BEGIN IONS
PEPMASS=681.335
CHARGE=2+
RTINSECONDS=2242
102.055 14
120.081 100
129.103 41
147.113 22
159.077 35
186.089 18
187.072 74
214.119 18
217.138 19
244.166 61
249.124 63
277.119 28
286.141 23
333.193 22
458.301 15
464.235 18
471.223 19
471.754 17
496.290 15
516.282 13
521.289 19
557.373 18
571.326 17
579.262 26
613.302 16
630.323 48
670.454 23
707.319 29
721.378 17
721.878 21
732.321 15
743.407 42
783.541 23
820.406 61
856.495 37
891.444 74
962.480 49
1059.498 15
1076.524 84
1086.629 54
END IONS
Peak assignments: [(147.113, "y(1) +K"), (333.193, "y(2) +W"), (464.235, "y(3) +M"), (579.262, "y(4) +D"), (707.319, "y(5) +Q"), (820.406, "y(6) +L"), (891.444, "y(7) +A"), (962.480, "y(8) +A"), (1076.524, "y(9) +N"), (187.072, "b(2) +DA"), (286.141, "b(3) +V"), (471.223, "b(5) +NA"), (129.103, "y(1)-H2O"), (1059.498, "y(9)-NH3"), (159.077, "a(2)"), (186.089, "int. NA"), (214.119, "int. VN")]
Sequences that fit:
#1 DAVNAALQDMWK (near certain, 99%)
Molecular formula: C59H92N16O19S
Cleavages seen: 10 of 11
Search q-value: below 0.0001
Source protein: Amino acid ABC transporter, amino acid-binding protein (DVU_0752, Q72E27)
Observed mass: 1360.655 Da
Apparently also in the isolation window: MLETAGEIADGVLINASNPK (3+), giving y(2) 244.166, y(5) 516.282, y(6) 630.323, b(7) 732.321, y(7) 743.407, y(8) 856.495

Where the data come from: The study's record names Nitratidesulfovibrio vulgaris str. Hildenborough and Methanococcus maripaludis S2. Protein cleavage by trypsin. Note that the data were acquired on Orbitrap Exploris 480 with HCD fragmentation.